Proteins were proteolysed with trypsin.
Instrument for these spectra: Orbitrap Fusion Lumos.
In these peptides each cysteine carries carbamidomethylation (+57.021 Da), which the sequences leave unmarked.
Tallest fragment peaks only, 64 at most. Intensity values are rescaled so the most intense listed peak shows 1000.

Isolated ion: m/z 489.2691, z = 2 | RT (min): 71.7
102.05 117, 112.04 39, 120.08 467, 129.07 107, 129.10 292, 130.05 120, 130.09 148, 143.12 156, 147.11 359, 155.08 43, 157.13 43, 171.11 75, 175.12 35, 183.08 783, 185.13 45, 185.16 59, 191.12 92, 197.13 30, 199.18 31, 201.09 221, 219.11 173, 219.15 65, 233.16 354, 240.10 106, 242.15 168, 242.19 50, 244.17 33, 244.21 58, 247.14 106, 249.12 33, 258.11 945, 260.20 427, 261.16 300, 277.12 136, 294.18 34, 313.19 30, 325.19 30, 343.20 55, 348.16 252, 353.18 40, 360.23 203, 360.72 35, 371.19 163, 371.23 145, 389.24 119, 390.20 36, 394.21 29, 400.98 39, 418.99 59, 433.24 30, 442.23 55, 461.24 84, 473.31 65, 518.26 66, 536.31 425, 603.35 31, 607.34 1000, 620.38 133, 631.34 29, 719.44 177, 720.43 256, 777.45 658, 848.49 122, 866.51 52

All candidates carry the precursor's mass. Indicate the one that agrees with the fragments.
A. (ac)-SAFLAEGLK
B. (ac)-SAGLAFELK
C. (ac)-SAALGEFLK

B - (ac)-SAGLAFELK. Matched b and y fragment ions: 8 for A, 14 for B and 8 for C.

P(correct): 99%
Peak assignments:
- 102.05: a1
- 120.08: immonium F
- 129.07: internal AG
- 129.10: y1-H2O
- 130.05: b1
- 130.09: y1-NH3
- 143.12: internal GL-CO
- 147.11: y1
- 157.13: internal LA-CO
- 171.11: internal GL
- 183.08: b2-H2O
- 185.13: internal LA
- 191.12: internal AF-CO
- 201.09: b2
- 219.11: internal AF
- 240.10: b3-H2O
- 242.15: internal AGL
- 242.19: y2-H2O
- 249.12: internal FE-CO
- 258.11: b3
- 260.20: y2
- 277.12: internal FE
- 313.19: internal AGLA
- 343.20: a4
- 348.16: internal AFE
- 353.18: b4-H2O
- 360.72: y6++
- 371.19: b4
- 371.23: y3-H2O
- 389.24: y3
- 390.20: internal FEL
- 442.23: b5
- 461.24: internal LAFE
- 536.31: y4
- 607.34: y5
- 720.43: y6
- 777.45: y7
- 848.49: y8